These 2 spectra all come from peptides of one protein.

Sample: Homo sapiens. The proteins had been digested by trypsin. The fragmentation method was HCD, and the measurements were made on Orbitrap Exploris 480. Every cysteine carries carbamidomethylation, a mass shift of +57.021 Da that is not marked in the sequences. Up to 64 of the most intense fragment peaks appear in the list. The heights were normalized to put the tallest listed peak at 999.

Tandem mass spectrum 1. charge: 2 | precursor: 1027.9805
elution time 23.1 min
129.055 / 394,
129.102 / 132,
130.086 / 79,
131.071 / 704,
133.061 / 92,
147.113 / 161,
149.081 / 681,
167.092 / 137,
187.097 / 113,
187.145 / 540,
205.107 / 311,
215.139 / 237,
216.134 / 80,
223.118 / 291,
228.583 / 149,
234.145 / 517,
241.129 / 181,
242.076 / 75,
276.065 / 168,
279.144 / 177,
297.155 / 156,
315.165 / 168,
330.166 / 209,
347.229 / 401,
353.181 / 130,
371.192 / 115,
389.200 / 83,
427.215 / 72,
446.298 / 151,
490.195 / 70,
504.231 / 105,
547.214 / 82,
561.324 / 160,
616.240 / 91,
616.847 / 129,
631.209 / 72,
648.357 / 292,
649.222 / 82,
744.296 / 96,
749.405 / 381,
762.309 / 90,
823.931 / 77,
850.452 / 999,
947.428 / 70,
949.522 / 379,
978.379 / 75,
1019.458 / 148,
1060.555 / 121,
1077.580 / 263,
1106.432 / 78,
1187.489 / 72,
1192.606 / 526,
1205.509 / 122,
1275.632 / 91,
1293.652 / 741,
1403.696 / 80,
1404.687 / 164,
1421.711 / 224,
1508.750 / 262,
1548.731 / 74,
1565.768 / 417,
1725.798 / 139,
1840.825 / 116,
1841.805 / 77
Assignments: 147.113 y1+ | 234.145 y2+ | 347.229 y3+ | 446.298 y4+ | 561.324 y5+ | 648.357 y6+ | 749.405 y7+ | 850.452 y8+ | 949.522 y9+ | 1077.580 y10+ | 1192.606 y11+ | 1293.652 y12+ | 1421.711 y13+ | 1508.750 y14+ | 1565.768 y15+ | 1725.798 y16+ | 1840.825 y17+ | 215.139 b2+ | 330.166 b3+ | 490.195 b4+ | 547.214 b5+ | 762.309 b7+ | 978.379 b9+ | 1205.509 b11+ | 129.102 y1-H2O+ | 130.086 y1-NH3+ | 216.134 y2-H2O+ | 1060.555 y10-NH3+ | 1403.696 y13-H2O+ | 1404.687 y13-NH3+ | 1548.731 y15-NH3+ | 616.240 b6-H2O+ | 744.296 b7-H2O+ | 187.145 a2+ | 276.065 int(DC)
Best hit: TLDCGSQTDQVTTSDVISK
Estimated probability: 99%

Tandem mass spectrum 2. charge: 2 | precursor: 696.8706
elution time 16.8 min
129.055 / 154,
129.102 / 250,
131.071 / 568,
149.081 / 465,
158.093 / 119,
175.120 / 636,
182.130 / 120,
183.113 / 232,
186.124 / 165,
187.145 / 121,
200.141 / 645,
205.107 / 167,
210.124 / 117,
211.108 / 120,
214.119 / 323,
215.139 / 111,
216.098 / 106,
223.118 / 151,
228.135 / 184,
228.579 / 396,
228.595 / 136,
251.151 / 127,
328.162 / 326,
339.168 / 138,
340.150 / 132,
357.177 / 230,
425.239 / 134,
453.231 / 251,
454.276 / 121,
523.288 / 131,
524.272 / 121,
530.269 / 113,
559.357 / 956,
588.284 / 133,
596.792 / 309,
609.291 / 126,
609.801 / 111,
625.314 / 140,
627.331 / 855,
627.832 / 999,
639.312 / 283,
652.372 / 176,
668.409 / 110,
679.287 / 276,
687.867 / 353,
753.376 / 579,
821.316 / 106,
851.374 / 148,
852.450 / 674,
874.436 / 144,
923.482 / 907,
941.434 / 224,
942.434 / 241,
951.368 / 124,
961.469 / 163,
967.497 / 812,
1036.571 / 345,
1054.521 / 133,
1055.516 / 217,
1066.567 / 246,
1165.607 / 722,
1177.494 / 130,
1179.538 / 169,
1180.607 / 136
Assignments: 175.120 y1+ | 625.314 y5+ | 753.376 y6+ | 852.450 y7+ | 923.482 y8+ | 1036.571 y9+ | 1165.607 y10+ | 228.135 b2+ | 357.177 b3+ | 158.093 y1-NH3+ | 210.124 b2-H2O+ | 211.108 b2-NH3+ | 339.168 b3-H2O+ | 340.150 b3-NH3+ | 453.231 b4-NH3+ | 523.288 b5-H2O+ | 524.272 b5-NH3+ | 200.141 a2+ | 687.867 precursor-H2O++
Best hit: QVEIAVQNAHQR
Estimated probability: 99%

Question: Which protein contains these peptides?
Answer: Centrosomal protein of 152 kDa (CEP152, O94986).